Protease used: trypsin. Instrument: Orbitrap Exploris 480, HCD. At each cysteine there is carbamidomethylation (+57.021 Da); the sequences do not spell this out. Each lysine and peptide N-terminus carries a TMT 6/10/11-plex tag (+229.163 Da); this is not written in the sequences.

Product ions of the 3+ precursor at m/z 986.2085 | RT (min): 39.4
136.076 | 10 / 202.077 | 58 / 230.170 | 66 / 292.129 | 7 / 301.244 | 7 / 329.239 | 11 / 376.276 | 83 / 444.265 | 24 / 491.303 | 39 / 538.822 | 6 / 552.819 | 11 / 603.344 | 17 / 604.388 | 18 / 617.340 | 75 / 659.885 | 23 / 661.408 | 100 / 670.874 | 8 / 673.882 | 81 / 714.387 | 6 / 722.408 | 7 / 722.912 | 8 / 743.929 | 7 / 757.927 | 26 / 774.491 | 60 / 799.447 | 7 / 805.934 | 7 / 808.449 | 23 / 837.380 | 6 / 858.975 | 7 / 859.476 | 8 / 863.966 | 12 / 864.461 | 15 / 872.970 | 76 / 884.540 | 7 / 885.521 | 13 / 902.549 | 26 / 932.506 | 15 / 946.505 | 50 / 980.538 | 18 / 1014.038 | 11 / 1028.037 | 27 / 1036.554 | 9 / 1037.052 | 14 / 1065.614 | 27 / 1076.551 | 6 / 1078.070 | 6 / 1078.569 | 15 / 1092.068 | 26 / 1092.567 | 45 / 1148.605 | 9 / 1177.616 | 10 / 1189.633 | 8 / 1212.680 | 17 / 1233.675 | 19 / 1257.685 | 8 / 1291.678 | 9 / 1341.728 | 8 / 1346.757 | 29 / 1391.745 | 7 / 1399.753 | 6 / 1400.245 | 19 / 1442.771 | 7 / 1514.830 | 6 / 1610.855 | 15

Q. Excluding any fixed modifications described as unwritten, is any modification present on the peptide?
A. The answer is no.

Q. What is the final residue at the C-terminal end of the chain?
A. Lysine (K)

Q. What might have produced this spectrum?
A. VDSSKEELPATEFYQLGIDK [confident, 99%]

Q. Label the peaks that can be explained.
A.
136.08: imm(Y)
230.17: cleaved tag
292.13: YQ internal
301.24: a1
329.24: b1
376.28: y1
444.27: b2
491.30: y2
552.82: b6++
604.39: y3
617.34: b7++
661.41: y4
673.88: b8++
722.41: b9++
722.91: b9++ iso1
757.93: b10++
774.49: y5
799.45: b11-H2O++
805.93: y12++
808.45: b11++
863.97: b12-H2O++
864.46: b12-NH3++
872.97: b12++
884.54: y6-H2O
885.52: y6-NH3
902.55: y6
946.51: b13++
980.54: parent-NH3+++
1028.04: b14++
1065.61: y7
1092.07: b15++
1092.57: b15++ iso1
1148.61: b16++
1212.68: y8
1233.68: b7
1341.73: y9
1346.76: b8
1442.77: y10
1610.86: y12

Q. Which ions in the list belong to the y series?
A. y1, y2, y3, y4, y5, y6, y7, y8, y9, y10 and y12.

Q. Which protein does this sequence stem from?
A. GTPase Der (der, A0A3G5Z0D3, Chryseobacterium indologenes), residues 121 to 140.

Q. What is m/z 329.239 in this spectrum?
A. That peak, m/z 329.239, is b1: the first residue (V), charge 1+.